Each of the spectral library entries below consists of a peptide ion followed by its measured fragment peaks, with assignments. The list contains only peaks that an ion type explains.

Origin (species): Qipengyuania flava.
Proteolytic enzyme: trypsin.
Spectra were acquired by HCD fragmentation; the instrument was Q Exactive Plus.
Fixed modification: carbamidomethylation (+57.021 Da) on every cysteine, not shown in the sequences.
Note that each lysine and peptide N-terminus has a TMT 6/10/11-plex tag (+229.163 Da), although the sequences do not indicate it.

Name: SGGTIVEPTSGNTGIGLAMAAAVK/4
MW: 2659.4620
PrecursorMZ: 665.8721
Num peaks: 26
102.055 15 Imm-E
104.053 19 Imm-M
143.081 5 internal AA
143.117 5 internal GI-CO
171.113 10 internal GI
181.097 6 internal PT-H2O
199.107 6 internal PT
203.084 9 internal AM
229.117 9 internal VE
230.170 24 intact tag
274.122 6 internal AMA
376.275 91 y1
475.343 76 y2
504.296 5 a4
514.283 9 b4-H2O
532.292 47 b4
546.380 63 y3
617.419 51 y4
645.375 100 b5
688.456 27 y5
744.445 63 b6
819.496 18 y6
845.492 7 a7
873.486 87 b7
890.531 12 y7
1060.639 12 y9
Match confidence: almost certain

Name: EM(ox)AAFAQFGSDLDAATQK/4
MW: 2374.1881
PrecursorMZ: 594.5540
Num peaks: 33
101.071 11 Imm-Q
120.081 100 Imm-F
200.102 12 internal AQ
205.097 6 internal FG
219.113 6 internal AF
230.170 19 intact tag
242.077 6 internal GSD-H2O
244.157 5 y2-NH3 2+
260.087 7 internal GSD
303.194 5 y3 2+
359.211 5 b1
376.275 56 y1
407.155 9 internal FGSD
487.307 13 y2-NH3
504.333 38 y2
506.247 12 b2
577.284 36 b3
584.323 14 b4-CH4SO
605.381 40 y3
620.326 6 a4
648.321 58 b4
658.408 12 y4-H2O
676.418 17 y4
729.447 8 y5-H2O
731.391 9 b5-CH4SO
747.458 10 y5
795.389 43 b5
802.424 7 b6-CH4SO
844.469 7 y6-H2O
862.485 8 y6
866.425 19 b6
930.480 6 b7-CH4SO
994.483 19 b7
Match confidence: almost certain

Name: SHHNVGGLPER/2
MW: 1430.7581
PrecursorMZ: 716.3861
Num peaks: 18
112.087 14 Imm-R-NH3
175.118 100 y1
230.169 78 intact tag
317.202 30 b1
384.186 39 y3-NH3
401.214 22 y3
426.262 13 a2
454.261 33 b2
459.737 19 b7 2+
628.337 13 y6
705.360 12 b4
707.381 11 p-H2O 2+
707.874 35 p-NH3 2+
727.406 13 y7
804.426 11 b5
841.450 26 y8
978.499 45 y9
1031.549 34 b8
Match confidence: almost certain

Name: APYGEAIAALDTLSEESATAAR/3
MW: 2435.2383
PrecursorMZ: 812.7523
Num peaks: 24
175.119 23 y1
185.128 11 internal AI
217.081 9 internal DT
230.170 23 intact tag
246.155 10 y2
301.207 10 b1
317.193 12 y3
418.241 13 y4
489.276 11 y5
561.322 8 b3
576.311 20 y6
618.347 10 b4
705.353 21 y7
747.388 33 b5
818.422 100 b6
834.395 21 y8
921.426 68 y9
931.506 28 b7
1002.548 21 b8
1034.507 16 y10
1073.582 29 b9
1135.550 16 y11
1250.583 33 y12
1363.664 13 y13
Match confidence: almost certain